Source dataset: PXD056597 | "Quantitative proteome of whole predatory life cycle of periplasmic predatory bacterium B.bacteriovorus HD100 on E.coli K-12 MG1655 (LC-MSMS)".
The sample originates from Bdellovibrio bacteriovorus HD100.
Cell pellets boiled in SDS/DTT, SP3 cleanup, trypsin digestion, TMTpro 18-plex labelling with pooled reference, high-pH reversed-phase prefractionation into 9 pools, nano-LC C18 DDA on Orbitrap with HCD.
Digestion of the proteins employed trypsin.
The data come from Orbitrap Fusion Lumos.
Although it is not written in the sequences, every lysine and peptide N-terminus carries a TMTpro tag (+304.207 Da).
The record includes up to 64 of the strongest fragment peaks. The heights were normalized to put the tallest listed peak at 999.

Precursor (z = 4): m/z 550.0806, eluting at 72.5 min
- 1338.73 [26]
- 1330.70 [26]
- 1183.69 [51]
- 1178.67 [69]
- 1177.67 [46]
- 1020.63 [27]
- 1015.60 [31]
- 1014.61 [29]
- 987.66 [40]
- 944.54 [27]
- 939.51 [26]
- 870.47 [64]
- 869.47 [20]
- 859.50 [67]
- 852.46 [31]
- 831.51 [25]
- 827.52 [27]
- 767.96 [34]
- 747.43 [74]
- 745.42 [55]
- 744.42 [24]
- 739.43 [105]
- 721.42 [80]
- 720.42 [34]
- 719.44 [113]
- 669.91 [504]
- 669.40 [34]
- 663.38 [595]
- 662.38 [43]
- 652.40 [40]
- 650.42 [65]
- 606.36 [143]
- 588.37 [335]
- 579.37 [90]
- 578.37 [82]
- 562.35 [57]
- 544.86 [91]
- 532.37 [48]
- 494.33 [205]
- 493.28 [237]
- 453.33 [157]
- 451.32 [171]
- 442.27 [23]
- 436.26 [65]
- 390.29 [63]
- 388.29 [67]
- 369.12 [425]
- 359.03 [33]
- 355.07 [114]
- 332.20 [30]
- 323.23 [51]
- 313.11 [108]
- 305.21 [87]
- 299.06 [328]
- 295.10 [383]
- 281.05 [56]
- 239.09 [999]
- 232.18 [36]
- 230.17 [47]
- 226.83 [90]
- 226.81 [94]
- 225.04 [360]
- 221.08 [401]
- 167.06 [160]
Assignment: MGLGPVYSTPVALKR [secure]
Modifications: only the fixed ones; Monoisotopic mass: 2196.2950 Da; Error: -0.8 ppm; Bond coverage: 9 of 14; Organism: Bdellovibrio bacteriovorus; Measured neutral mass: 2196.293 Da
Annotation:
y(6)	987.66
y(6)++	494.33
y(7)++	544.86
y(8)++	588.37
y(9)++	669.91
y(10)++	719.44
y(11)++	767.96
b(1)	436.26
b(2)	493.28
b(3)	606.36
b(4)	663.38
b(6)	859.50
y(8)-H2O++	579.37
a(3)	578.37
a(6)	831.51
tag ion	305.21
Likely co-fragmented peptide: AYLSMMAQK/3 at m/z 550.98, with y(1) 451.32, y(3) 650.42, b(3) 652.40, b(4) 739.43, b(5) 870.47